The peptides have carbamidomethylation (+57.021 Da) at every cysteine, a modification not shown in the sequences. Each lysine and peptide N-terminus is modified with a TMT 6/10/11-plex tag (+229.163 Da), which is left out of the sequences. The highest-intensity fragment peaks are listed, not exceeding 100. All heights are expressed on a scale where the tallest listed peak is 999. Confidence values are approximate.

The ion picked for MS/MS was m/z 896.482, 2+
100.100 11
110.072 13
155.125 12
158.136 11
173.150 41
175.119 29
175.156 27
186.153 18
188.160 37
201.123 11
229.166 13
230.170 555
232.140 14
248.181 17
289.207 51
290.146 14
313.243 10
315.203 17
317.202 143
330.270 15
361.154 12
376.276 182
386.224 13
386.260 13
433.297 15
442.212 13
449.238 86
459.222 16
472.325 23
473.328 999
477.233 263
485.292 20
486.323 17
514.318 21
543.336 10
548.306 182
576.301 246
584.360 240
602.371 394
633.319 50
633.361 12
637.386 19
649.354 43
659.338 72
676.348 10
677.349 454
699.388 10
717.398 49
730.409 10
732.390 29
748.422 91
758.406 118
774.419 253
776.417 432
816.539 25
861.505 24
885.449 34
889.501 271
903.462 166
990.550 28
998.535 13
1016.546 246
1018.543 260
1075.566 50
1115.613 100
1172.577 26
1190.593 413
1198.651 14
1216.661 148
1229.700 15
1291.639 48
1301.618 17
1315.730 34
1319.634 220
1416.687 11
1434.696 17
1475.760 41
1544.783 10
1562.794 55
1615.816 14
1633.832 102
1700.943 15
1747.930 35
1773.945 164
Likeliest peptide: SCVTVLEGDEPK (99%)
Modifications: only the fixed ones | Calculated monoisotopic mass: 1790.9490 Da | Neutral mass: 1790.949 Da | Cleavage: one end was not made by the enzyme | Order not fixed by the main ion series: none
Annotated peaks: int(VT) (201.12), tag ion (230.17), a1 (289.21), b1 (317.20), int(CVT) (361.15), y1 (376.28), a2 (449.24), b2-H2O (459.22), y2 (473.33), b2 (477.23), a3 (548.31), b3 (576.30), y3-H2O (584.36), y3 (602.37), a4 (649.35), b4-H2O (659.34), b4 (677.35), y4-H2O (699.39), y4 (717.40), a5 (748.42), b5-H2O (758.41), y5 (774.42), b5 (776.42), a6 (861.51), y6-H2O (885.45), b6 (889.50), y6 (903.46), a7 (990.55), y7-H2O (998.54), y7 (1016.55), b7 (1018.54), b8 (1075.57), y8 (1115.61), b9-H2O (1172.58), b9 (1190.59), y9-H2O (1198.65), y9 (1216.66), a10 (1291.64), b10-H2O (1301.62), y10 (1315.73), b10 (1319.63), b11 (1416.69), y11 (1475.76)

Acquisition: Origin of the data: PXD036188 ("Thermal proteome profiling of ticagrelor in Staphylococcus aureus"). Taxon: Staphylococcus aureus. Conditions of this sample: tmt mix: ticagrelor doses and temperatures (2D thermal proteome profiling). Proteolysis: trypsin. Measured on Q Exactive.